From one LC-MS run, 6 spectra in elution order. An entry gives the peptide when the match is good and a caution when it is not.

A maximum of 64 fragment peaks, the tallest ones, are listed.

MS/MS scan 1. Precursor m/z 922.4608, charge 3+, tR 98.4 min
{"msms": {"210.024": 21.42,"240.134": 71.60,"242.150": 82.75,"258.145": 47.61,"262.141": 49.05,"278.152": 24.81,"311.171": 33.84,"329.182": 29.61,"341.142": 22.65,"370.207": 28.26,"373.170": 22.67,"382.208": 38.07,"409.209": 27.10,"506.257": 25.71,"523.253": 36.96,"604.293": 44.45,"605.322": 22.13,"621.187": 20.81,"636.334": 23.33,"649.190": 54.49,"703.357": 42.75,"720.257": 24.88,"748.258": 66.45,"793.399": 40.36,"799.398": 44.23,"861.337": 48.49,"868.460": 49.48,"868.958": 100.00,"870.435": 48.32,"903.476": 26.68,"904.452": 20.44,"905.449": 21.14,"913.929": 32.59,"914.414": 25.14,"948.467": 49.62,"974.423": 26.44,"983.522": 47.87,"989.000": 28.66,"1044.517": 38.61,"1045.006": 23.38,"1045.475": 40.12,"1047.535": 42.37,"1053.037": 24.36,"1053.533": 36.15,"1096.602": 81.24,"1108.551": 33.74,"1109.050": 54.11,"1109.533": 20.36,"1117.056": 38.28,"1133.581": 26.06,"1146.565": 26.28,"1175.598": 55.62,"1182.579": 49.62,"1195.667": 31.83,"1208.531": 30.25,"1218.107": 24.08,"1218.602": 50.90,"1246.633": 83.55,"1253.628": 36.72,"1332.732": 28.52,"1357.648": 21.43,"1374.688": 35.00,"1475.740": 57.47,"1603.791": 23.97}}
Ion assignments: [(240.134, "b3-H2O"), (242.150, "int VAA"), (258.145, "b3"), (262.141, "y2"), (311.171, "b4-H2O"), (329.182, "b4"), (370.207, "int QQI"), (373.170, "y3-H2O"), (382.208, "b5-H2O"), (604.293, "y5"), (703.357, "y6"), (903.476, "y8"), (989.000, "y17 2+"), (1044.517, "y18-NH3 2+"), (1053.037, "y18 2+"), (1053.533, "y18 2+ iso1"), (1108.551, "y19-NH3 2+"), (1109.050, "y19-NH3 2+ iso1"), (1117.056, "y19 2+"), (1146.565, "y10"), (1182.579, "y20 2+"), (1218.107, "y21 2+"), (1218.602, "y21 2+ iso1"), (1253.628, "y22 2+")]
Likeliest peptide: ASVAAMQQTTQQIMKDQSLVNVEDK via the M+2 peak - good
From protein: phosphoenolpyruvate mutase (NEMVEDRAFT_v1g189422, A7SG07) | Location: 231-255 | Organism: Nematostella vectensis | Measured neutral mass: 2764.361 Da (M+2 peak)

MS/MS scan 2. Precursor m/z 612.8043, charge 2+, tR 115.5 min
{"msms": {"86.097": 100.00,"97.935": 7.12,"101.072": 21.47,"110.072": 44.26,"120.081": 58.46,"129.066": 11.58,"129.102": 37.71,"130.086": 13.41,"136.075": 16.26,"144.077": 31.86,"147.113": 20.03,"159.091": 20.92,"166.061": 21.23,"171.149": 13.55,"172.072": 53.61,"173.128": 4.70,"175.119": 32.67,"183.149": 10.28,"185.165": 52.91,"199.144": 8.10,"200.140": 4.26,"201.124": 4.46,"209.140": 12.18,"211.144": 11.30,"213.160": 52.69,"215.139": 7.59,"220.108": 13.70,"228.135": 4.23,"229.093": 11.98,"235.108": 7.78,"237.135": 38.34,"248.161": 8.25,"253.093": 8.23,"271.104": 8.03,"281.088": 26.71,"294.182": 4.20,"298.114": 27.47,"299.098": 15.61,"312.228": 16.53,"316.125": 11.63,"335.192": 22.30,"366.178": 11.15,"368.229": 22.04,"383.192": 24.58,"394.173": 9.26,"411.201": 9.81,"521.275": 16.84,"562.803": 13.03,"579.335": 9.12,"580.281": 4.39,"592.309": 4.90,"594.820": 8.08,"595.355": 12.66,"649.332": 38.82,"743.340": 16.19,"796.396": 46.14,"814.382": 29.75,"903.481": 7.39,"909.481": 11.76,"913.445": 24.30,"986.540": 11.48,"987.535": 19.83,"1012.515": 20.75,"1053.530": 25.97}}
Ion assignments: [(86.097, "Imm-L/I"), (101.072, "Imm-Q"), (120.081, "Imm-F"), (129.066, "int GA"), (129.102, "y1-H2O"), (130.086, "y1-NH3"), (144.077, "a1"), (147.113, "y1"), (159.091, "Imm-W"), (172.072, "b1"), (173.128, "int SL-CO"), (201.124, "int SL"), (229.093, "b2"), (248.161, "y2"), (298.114, "b3-H2O"), (299.098, "b3-NH3"), (316.125, "b3"), (335.192, "y3"), (411.201, "b4-H2O"), (521.275, "y4"), (592.309, "y5"), (649.332, "y6"), (796.396, "y7"), (909.481, "y8"), (1053.530, "y10")]
Likeliest peptide: (carb)-QGSLFGAWSTK - good
Error: +0.5 ppm | From protein: Uncharacterized protein (NEMVEDRAFT_v1g247592, A7SV43) | Location: 690-700 | Organism: Nematostella vectensis | Measured neutral mass: 1223.594 Da

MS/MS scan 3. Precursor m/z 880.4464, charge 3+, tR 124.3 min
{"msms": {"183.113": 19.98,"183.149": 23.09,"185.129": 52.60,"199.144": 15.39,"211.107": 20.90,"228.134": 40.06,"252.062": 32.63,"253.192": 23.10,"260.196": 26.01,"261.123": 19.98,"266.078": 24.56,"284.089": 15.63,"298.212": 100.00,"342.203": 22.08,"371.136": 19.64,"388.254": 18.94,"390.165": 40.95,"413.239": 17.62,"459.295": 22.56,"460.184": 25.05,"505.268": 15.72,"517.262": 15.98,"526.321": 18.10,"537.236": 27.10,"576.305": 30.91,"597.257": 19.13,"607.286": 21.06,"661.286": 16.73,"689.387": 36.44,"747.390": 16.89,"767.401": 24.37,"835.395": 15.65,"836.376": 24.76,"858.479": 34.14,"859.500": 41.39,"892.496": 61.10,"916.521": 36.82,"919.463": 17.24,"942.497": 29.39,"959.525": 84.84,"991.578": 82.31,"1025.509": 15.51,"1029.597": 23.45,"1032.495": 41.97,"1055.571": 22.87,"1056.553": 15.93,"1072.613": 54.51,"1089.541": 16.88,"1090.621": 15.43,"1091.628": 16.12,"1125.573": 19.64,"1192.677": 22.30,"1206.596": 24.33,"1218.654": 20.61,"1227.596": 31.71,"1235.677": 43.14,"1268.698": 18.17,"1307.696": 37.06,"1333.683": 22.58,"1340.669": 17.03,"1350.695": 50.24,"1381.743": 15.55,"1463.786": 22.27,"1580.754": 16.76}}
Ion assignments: [(211.107, "b2-NH3"), (228.134, "b2"), (689.387, "y6-NH3"), (892.496, "y7"), (991.578, "y8"), (1056.553, "y18 2+"), (1072.613, "y9-H2O"), (1090.621, "y9"), (1091.628, "y9 iso1")]
Likeliest peptide: LNPSDGHIVEENDQVVWEFLAVK via the M+1 peak - tentative
Measured neutral mass: 2638.317 Da (M+1 peak)

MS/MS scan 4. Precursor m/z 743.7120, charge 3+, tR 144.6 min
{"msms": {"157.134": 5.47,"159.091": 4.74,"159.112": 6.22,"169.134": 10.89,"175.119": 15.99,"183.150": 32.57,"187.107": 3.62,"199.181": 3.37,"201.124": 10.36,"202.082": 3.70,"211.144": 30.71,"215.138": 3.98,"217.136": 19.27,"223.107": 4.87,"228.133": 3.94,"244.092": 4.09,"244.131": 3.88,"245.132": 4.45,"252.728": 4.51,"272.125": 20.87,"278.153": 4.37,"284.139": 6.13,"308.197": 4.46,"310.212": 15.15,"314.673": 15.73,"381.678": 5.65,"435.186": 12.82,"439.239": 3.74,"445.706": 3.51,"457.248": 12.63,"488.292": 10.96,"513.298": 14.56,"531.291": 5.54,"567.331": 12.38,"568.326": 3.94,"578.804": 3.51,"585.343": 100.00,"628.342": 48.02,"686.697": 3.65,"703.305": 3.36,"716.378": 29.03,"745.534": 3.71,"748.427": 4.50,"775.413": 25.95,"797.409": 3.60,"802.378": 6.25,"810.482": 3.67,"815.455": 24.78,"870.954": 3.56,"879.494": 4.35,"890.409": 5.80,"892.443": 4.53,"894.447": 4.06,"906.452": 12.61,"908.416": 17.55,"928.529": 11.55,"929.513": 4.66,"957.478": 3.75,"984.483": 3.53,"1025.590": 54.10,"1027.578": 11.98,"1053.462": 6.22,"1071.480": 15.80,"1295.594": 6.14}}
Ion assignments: [(183.150, "int PL-CO"), (211.144, "int PL"), (217.136, "a2"), (245.132, "b2"), (278.153, "y2"), (284.139, "b3-H2O"), (308.197, "int PPL"), (310.212, "int PLV"), (435.186, "int GTEF"), (439.239, "int MPPL"), (488.292, "y4"), (513.298, "y9 2+"), (585.343, "y5"), (716.378, "y6"), (815.455, "y7"), (890.409, "b8-H2O"), (908.416, "b8"), (928.529, "y8"), (1025.590, "y9"), (1053.462, "b9-H2O"), (1071.480, "b9")]
Likeliest peptide: IMGTEFTQYMPLVMPPLMK via the M+2 peak - firm
From protein: Importin-5 (NEMVEDRAFT_v1g235624, A7SKV7) | Location: 598-616 | Organism: Nematostella vectensis | Measured neutral mass: 2228.114 Da (M+2 peak)

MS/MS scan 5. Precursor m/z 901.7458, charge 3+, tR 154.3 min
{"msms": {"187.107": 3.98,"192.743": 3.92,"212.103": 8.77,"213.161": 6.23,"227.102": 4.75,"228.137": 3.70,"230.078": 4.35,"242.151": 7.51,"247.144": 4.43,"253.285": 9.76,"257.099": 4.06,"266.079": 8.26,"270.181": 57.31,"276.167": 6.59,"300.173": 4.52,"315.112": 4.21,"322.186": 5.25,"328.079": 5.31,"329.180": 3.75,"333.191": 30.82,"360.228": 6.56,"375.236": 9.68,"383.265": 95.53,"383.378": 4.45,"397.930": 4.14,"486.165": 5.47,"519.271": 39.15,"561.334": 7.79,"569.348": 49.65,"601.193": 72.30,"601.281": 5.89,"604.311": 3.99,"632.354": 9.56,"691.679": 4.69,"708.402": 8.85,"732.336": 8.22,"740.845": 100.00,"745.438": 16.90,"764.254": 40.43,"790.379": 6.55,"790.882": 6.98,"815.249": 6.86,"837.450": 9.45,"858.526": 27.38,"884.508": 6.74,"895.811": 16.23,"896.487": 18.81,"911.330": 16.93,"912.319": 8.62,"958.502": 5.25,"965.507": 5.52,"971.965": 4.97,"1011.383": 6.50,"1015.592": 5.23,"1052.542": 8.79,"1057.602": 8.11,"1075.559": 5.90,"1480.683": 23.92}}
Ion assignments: [(257.099, "b2"), (276.167, "y2"), (315.112, "int PGC(cam)"), (360.228, "int FVL"), (375.236, "y3"), (486.165, "b4"), (561.334, "y5"), (601.193, "b5"), (708.402, "y6"), (732.336, "y13-H2O 2+"), (764.254, "b6"), (790.882, "y14 2+"), (837.450, "y7"), (911.330, "b7"), (965.507, "y8"), (1052.542, "y9")]
Likeliest peptide: C(pyrocam)LDNDYFVLVPGC(cam)DSQEFSVVTR - fair
Measured neutral mass: 2702.216 Da

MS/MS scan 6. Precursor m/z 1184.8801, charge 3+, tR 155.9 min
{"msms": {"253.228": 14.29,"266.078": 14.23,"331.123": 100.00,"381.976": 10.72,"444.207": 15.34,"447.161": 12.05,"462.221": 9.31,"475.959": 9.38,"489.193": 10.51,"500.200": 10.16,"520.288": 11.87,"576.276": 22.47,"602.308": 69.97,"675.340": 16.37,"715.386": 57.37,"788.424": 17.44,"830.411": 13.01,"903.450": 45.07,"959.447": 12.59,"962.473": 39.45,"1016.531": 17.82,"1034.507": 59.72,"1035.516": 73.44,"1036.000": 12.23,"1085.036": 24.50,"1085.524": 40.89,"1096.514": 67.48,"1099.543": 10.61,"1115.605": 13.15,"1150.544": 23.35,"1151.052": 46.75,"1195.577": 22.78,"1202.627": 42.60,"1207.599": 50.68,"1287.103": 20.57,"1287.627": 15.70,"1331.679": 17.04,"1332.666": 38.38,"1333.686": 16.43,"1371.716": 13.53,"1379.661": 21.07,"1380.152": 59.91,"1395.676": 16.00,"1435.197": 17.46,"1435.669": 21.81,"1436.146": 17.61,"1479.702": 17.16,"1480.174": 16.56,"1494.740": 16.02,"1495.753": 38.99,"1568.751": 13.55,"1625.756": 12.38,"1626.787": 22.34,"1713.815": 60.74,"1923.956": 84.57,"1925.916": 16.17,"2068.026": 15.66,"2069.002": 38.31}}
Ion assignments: [(447.161, "int ASC(cam)Q"), (602.308, "y5"), (715.386, "y6"), (830.411, "y7"), (959.447, "y8"), (1034.507, "y18 2+"), (1085.036, "y19 2+"), (1096.514, "y9"), (1150.544, "y20 2+"), (1151.052, "y20 2+ iso1"), (1195.577, "y10"), (1287.103, "y22 2+"), (1379.661, "y24 2+"), (1380.152, "y24 2+ iso1"), (1395.676, "y12"), (2068.026, "y18")]
Likeliest peptide: FASC(cam)QAQGQC(cam)LMTPADFLESIVHEDLPGWSR via the M+2 peak - fair
Measured neutral mass: 3551.618 Da (M+2 peak)

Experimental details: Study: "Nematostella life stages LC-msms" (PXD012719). This sample is of Nematostella vectensis origin. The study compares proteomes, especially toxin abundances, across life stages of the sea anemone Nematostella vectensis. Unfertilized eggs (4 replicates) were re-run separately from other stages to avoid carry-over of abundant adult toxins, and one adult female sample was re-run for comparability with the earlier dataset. Eggs dejellied with cysteine; lysis in 8 M urea/ammonium bicarbonate, DTT/iodoacetamide, trypsin digestion, C18 StageTip desalting; nanoUHPLC 180-min gradient on 50 cm PepMap C18, Q Exactive Plus, data-dependent top-15 HCD. enzyme=trypsin. Method used for fragmentation: HCD.